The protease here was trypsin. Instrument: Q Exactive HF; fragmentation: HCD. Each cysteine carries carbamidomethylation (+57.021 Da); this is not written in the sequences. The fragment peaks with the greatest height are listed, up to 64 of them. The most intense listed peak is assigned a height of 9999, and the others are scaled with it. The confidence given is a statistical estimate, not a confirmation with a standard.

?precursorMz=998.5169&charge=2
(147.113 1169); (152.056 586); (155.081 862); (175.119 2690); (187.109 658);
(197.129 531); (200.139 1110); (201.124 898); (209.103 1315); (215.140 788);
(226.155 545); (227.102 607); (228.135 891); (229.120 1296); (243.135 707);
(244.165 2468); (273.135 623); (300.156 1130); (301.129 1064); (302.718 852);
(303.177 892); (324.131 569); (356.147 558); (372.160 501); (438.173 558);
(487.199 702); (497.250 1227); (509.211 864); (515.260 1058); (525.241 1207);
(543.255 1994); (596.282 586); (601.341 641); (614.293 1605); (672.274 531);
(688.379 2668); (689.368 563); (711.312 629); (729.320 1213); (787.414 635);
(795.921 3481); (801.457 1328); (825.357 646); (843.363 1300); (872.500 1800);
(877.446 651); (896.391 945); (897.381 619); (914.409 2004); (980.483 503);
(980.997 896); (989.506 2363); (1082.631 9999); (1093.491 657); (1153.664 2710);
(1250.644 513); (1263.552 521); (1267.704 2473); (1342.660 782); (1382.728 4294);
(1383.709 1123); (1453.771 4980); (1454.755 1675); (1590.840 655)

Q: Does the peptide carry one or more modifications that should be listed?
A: No, there is none to report.

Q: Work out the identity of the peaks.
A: y1 = 175.119, y2 = 303.177, y5 = 601.341, y6 = 688.379, y7 = 801.457, y8 = 872.500, y10 = 1082.631, y11 = 1153.664, y12 = 1267.704, y13 = 1382.728, y14 = 1453.771, y15 = 1590.840, y15^2+ = 795.921, y16^2+ = 877.446, b2 = 243.135, b4 = 543.255, b5 = 614.293, b6 = 729.320, b7 = 843.363, b8 = 914.409, y15-NH3^2+ = 787.414, b4-H2O = 525.241, b5-H2O = 596.282, b6-H2O = 711.312, b7-H2O = 825.357, b8-H2O = 896.391, b8-NH3 = 897.381, a2 = 215.140, a4 = 515.260, parent-H2O^2+ = 989.506, internal-IS = 201.124, internal-HA = 209.103, internal-YH-CO = 273.135, internal-YH = 301.129, internal-HAD = 324.131, internal-HADN = 438.173

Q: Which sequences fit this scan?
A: ELYHADNAPIAISNAIQR (very strong, 99%)

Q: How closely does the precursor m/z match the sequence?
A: Calc. m/z 998.5160, error +0.9 ppm.

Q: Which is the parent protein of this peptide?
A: DNA replication licensing factor MCM7 (mcm-7, O16297, Caenorhabditis elegans), residues 677 to 694.

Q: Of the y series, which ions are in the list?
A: y1, y2, y5, y6, y7, y8, y10, y11, y12, y13, y14, y15 and y16.

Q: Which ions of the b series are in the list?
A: b2, b4, b5, b6, b7 and b8.